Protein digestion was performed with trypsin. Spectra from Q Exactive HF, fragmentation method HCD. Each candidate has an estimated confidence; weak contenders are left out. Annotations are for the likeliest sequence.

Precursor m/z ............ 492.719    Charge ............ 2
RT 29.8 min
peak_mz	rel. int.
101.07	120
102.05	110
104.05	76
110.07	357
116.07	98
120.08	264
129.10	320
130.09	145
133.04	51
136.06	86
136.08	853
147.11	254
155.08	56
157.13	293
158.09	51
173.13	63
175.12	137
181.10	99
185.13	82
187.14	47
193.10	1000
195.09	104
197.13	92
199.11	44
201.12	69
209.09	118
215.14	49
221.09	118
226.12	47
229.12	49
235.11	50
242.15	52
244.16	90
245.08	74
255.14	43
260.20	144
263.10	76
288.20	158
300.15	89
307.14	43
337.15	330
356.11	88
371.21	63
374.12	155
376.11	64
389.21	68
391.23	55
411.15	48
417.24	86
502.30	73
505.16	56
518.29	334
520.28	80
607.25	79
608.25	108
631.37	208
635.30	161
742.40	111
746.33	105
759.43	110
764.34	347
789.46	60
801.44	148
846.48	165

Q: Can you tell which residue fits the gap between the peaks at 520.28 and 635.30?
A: For a gap of 115.02, the match is aspartate (D), with residue mass 115.03.

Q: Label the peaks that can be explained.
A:
147.11,y1 +K
260.20,y2 +L
391.23,y3 +M
520.28,y4 +E
635.30,y5 +D
764.34,y6 +E
221.09,b2 +GY
129.10,y1-18
130.09,y1-17
746.33,y6-18
193.10,a2
356.11,int(EDE-18)
374.12,int(EDE)
376.11,int(DEM)
505.16,int(EDEM)
102.05,immonium E
104.05,immonium M
136.08,immonium Y

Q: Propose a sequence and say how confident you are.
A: GYEDEMLK (99%)

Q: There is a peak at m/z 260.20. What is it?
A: mz=260.20; ion=y2; description=the last 2 residues (LK), charge 1+

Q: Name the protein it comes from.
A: Lysosome membrane protein 2-like (LOC116293645, A0A6P8HPG7, Actinia tenebrosa), residues 194 to 201.